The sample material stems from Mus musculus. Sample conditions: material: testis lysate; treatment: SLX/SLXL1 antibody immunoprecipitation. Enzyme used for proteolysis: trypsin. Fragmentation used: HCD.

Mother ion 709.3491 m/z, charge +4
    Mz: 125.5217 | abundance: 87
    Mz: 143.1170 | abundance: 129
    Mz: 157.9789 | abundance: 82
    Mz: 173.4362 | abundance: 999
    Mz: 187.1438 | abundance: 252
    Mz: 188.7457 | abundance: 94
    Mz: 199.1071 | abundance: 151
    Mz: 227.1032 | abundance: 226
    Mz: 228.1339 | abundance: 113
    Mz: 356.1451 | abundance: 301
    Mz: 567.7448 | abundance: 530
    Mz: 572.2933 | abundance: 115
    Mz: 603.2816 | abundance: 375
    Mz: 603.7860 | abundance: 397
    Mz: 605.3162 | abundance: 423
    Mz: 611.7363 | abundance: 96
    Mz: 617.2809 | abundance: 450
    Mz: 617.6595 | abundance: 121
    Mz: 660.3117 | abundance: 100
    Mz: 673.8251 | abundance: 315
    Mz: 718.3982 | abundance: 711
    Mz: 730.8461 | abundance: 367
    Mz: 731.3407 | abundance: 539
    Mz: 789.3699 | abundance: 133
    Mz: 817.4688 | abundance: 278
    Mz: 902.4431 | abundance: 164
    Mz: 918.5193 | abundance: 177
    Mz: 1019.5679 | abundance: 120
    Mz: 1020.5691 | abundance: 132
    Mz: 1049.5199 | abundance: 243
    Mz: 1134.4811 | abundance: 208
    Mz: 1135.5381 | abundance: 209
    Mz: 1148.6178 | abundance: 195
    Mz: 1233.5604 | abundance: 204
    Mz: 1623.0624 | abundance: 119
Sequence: TLTEHHDAGDGVLNPEETTVLSEELK [0.90]
PTMs: none; Formula: C120H192N32O47; Intensity explained: 59%; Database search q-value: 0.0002; Source protein: Kinesin-like protein KIF27 (Kif27, Q7M6Z4); Position in protein: 1237-1262; Measured neutral mass: 2833.367 Da; Order taken from the database: T1-G11, P15-E16, S22-K26
Assigned peaks: y5 (605.3162), y6 (718.3982), y7 (817.4688), y8 (918.5193), y9 (1019.5679), y10 (1148.6178), b11 (1134.4811), b11++ (567.7448), b12 (1233.5604), b12++ (617.2809), b13++ (673.8251), b14++ (730.8461), y20-H2O++ (1049.5199), a2 (187.1438), internal-PE-CO (199.1071), internal-PE (227.1032), internal-LN (228.1339), internal-PEE (356.1451), y9 M+1 (1020.5691)